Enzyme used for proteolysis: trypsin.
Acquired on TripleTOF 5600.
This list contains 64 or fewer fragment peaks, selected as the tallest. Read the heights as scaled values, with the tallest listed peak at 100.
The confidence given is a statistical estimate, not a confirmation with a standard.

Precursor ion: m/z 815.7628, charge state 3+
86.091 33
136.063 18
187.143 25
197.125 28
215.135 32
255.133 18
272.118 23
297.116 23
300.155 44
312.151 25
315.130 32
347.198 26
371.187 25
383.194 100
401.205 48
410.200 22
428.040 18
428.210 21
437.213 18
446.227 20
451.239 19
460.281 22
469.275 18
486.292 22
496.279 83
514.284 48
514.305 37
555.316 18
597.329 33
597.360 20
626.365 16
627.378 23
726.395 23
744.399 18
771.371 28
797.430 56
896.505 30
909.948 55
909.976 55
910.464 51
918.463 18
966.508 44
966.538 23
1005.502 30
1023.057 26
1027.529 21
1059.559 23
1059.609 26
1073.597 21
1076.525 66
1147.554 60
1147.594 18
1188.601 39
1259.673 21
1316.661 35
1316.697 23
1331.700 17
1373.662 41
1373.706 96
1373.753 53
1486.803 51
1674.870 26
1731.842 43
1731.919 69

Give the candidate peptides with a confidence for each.
ADITLISGSTLGGAEYVAEHLAEK (confidence 0.99)

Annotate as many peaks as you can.
300.155 -> b3; 315.130 -> int(GGAE); 347.198 -> y3; 383.194 -> b4-H2O; 401.205 -> b4; 460.281 -> y4; 496.279 -> b5-H2O; 514.284 -> b5; 597.329 -> y5; 627.378 -> b6; 726.395 -> y6; 797.430 -> y7; 896.505 -> y8; 909.948 -> y18^2; 966.508 -> y19^2; 1023.057 -> y20^2; 1059.559 -> y9; 1188.601 -> y10; 1316.661 -> y12; 1373.662 -> y13; 1674.870 -> y16; 1731.842 -> y17

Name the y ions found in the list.
y3, y4, y5, y6, y7, y8, y9, y10, y12, y13, y16, y17, y18, y19 and y20.

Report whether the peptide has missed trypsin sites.
No site was missed.